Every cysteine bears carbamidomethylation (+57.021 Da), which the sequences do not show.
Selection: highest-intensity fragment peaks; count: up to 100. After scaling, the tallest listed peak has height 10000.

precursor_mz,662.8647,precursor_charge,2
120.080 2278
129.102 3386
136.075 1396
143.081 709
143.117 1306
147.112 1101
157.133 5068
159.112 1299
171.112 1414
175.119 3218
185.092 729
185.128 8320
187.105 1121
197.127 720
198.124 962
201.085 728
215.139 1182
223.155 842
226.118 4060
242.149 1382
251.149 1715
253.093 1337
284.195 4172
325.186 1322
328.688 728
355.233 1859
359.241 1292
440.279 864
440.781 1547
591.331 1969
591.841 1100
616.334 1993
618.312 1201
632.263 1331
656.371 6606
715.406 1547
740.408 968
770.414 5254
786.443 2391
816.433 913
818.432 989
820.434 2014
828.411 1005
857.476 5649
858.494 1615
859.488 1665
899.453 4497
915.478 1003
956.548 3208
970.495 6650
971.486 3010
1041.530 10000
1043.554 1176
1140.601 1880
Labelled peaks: int(AA) at 143.081; int(VA-CO) at 143.117; a2 at 157.133; int(VA) at 171.112; y1 at 175.119; b2 at 185.128; int(AE) at 201.085; int(VAA) at 242.149; b3 at 284.195; y6 2+ at 328.688; b4 at 355.233; y3 at 359.241; y6 at 656.371; y7 at 770.414; y8 at 899.453; y9 at 970.495; y10 at 1041.530; y11 at 1140.601
Putative IDs:
  ALVAAENPAEAIR, 99%
Elemental formula: C57H97N17O19
Theoretical neutral mass: 1323.7147 Da
Mass error: +0.1 ppm
Species: Caenorhabditis elegans
Residues the ladder does not order: A1-L2, P8-E10, A11-I12

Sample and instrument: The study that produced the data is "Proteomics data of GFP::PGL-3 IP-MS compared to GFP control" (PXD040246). Sample organism: Caenorhabditis elegans. Experimental condition: material: embryos; treatment: heat stress (26 °C); extract: GFP-Trap immunoprecipitation. Proteins were cut into peptides with trypsin. Run on Orbitrap Exploris 480, fragmented with HCD.